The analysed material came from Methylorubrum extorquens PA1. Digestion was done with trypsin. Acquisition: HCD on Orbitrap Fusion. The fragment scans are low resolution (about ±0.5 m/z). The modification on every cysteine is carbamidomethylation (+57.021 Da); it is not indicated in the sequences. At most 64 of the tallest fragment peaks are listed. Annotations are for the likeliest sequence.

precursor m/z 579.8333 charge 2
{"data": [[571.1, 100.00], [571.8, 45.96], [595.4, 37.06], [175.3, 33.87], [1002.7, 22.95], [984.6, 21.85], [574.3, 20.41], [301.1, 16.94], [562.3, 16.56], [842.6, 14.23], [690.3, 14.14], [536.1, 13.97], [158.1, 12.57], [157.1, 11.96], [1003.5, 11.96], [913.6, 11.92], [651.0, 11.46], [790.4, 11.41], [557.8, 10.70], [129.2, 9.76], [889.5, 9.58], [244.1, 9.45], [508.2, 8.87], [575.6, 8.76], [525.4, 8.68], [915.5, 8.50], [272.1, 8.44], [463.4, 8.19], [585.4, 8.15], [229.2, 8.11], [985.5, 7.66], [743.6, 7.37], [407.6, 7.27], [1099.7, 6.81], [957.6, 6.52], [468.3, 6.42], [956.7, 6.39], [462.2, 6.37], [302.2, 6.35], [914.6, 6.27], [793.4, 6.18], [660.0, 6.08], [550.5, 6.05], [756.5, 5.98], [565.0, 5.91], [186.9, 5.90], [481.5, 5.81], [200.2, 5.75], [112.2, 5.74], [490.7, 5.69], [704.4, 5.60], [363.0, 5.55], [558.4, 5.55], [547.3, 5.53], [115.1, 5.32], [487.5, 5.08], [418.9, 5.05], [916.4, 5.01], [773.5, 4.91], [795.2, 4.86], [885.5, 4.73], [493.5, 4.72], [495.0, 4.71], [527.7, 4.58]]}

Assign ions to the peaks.
y1 +R (175.3) | y6 (574.3) | y8 +SE (790.4) | y9 +V (889.5) | y10 +L (1002.7) | b5 (585.4) | b7 +TG (743.6) | b8 +V (842.6) | b9 +A (913.6) | b10 +A (984.6) | y1-H2O (157.1) | y1-NH3 (158.1) | y2-NH3 (229.2) | a1 (129.2) | a10 (956.7) | prec-H2O^2 (571.1) | prec-NH3^2 (571.8) | b9 13C (914.6) | y10 13C (1003.5)

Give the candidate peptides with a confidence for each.
RLVSETGVAAR
Match confidence: 0.99
Lower-ranked matches: none in contention

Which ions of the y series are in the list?
y1, y6, y8, y9 and y10.